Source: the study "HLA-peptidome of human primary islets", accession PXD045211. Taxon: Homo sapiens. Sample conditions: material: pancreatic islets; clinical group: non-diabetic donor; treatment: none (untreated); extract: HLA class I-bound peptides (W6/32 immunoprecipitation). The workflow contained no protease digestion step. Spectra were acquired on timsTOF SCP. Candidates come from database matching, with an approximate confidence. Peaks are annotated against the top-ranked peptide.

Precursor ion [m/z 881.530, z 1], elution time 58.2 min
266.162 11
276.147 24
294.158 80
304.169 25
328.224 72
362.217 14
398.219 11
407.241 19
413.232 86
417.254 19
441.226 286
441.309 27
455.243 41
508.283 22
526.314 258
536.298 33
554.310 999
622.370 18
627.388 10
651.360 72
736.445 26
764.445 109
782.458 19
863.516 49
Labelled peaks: 554.310 b5+ | 441.226 b4+ | 526.314 a5+ | 764.445 b7+ | 413.232 a4+ | 294.158 b3+ | 328.224 y3+ | 651.360 b6+ | 863.516 parent-H2O+ | 536.298 b5-H2O+ | 441.309 y4+ | 736.445 a7+ | 304.169 internal-GVF | 417.254 internal-GVFL | 266.162 a3+
Top hit: HGVFLPLV
Chance of being right: 0.99
Source protein: Sushi domain-containing protein 6 (SUSD6, Q92537); Protein positions: 21-28; Residues the ladder does not order: H1-V3